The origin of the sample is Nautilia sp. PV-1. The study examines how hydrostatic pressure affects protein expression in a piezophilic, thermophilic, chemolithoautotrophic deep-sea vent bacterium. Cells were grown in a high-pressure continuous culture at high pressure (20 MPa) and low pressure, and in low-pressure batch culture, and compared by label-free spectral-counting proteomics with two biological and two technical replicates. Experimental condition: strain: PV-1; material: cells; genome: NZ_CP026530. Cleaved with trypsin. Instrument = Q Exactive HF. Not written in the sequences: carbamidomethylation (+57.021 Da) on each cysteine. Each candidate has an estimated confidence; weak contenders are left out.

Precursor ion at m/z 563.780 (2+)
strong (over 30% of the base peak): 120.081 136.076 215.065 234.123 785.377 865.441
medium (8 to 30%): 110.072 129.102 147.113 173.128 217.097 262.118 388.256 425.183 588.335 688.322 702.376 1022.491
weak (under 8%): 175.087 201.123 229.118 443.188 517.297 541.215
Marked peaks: {"y(1) +K": 147.113, "y(4) +GAI": 388.256, "y(5) +E": 517.297, "y(6) +A": 588.335, "y(7) +N": 702.376, "y(8) +Y": 865.441, "b(2) +NF": 262.118, "b(3) +Y": 425.183, "y(1)-H2O": 129.102, "a(2)": 234.123, "Imm-F": 120.081, "Imm-Y": 136.076}
Ranking:
1. NFYNAEGAIK 99%
Intensity explained: 64% | Bonds covered: 6 of 9 | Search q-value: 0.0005 | Observed mass: 1125.545 Da